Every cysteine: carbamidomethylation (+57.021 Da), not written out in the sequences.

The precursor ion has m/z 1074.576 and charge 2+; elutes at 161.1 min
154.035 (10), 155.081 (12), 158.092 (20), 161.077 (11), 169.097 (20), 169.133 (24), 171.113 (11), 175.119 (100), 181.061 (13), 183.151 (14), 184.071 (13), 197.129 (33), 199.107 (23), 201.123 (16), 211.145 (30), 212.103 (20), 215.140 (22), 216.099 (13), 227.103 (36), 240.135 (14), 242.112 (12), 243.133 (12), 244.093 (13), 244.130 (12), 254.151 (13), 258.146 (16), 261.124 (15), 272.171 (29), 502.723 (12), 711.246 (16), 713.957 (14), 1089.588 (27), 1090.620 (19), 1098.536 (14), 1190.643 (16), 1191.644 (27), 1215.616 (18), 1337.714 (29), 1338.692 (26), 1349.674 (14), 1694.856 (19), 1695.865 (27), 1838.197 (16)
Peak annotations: 158.092 y1-NH3, 175.119 y1, 199.107 a2, 227.103 b2, 240.135 int TGV-H2O, 244.130 int ATA, 258.146 int TGV, 1089.588 y11, 1098.536 b10-H2O, 1190.643 y12, 1215.616 b11, 1337.714 y13, 1694.856 y16, 1695.865 y16 13C
Candidate: PEKVDEIFTGVATAETTLAR
Match probability: 90%
Could also be: nothing close
Modifications: none
Elemental formula: C94H154N24O33
Matched intensity: 43%
Cleavages seen: 7 of 19
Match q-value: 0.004
Protein's organism: Chlamydomonas reinhardtii
Order taken from the database: P1-E2, K3-V4, D5-I7, G10-V11, A12-A19

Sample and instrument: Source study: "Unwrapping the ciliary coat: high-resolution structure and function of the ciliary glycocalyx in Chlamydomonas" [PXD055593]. Sample origin: Chlamydomonas reinhardtii. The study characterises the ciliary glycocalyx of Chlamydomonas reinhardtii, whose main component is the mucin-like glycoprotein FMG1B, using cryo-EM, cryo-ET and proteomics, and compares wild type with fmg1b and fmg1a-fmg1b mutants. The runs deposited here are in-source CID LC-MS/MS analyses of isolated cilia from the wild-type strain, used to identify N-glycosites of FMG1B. Conditions of this sample: strain: M32; genotype: wild type; material: isolated cilia. Digested with trypsin. Fragmentation by HCD; spectra measured on Q Exactive HF.